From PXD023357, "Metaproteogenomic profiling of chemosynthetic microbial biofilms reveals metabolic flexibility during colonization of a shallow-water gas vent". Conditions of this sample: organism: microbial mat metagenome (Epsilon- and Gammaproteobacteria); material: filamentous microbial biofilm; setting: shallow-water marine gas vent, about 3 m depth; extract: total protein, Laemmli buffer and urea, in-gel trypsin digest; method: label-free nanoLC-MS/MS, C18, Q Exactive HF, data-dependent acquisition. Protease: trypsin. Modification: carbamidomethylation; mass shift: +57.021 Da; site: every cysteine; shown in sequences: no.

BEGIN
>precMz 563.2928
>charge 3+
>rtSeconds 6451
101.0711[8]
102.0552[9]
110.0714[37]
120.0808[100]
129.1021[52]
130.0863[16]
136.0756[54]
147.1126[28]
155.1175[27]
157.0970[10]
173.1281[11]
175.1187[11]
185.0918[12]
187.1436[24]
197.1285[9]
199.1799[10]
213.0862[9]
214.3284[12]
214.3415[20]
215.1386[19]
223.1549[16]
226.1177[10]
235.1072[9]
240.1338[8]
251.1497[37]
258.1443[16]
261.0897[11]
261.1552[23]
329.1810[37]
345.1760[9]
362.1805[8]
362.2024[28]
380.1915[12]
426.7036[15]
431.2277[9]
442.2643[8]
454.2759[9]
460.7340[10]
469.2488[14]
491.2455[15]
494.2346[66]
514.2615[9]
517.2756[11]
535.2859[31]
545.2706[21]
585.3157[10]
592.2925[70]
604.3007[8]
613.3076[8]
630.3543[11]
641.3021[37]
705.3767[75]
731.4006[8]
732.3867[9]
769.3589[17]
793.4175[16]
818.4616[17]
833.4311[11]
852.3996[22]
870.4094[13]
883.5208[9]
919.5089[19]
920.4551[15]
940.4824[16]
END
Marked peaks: 101.0711 = imm(Q) | 102.0552 = imm(E) | 110.0714 = imm(H) | 120.0808 = imm(F) | 129.1021 = y1-H2O | 130.0863 = y1-NH3 | 147.1126 = y1 | 187.1436 = int TI-CO | 197.1285 = int TI-H2O | 215.1386 = int TI | 223.1549 = a2 | 251.1497 = b2 | 261.1552 = y2 | 345.1760 = y3-NH3 | 362.1805 = b3-H2O | 362.2024 = y3 | 380.1915 = b3 | 426.7036 = b7-H2O^2 | 491.2455 = y4 | 494.2346 = b4 | 592.2925 = y5 | 613.3076 = a5 | 641.3021 = b5 | 705.3767 = y6 | 769.3589 = b6 | 818.4616 = y7 | 852.3996 = b7-H2O | 870.4094 = b7 | 919.5089 = y8
Shortlist:
1) HLENFQTIITETNK - 99%
Modified residues: none | Precursor mass error: -0.7 ppm | Share of listed intensity explained: 62% | Bonds covered: 12 of 13 | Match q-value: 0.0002 | Measured neutral mass: 1686.857 Da
Probable co-eluting peptide: LNDM(+15.99)NYSTFMHGLK [z=3] - 454.2759 = y4 | 585.3157 = y5 | 732.3867 = y6 | 833.4311 = y7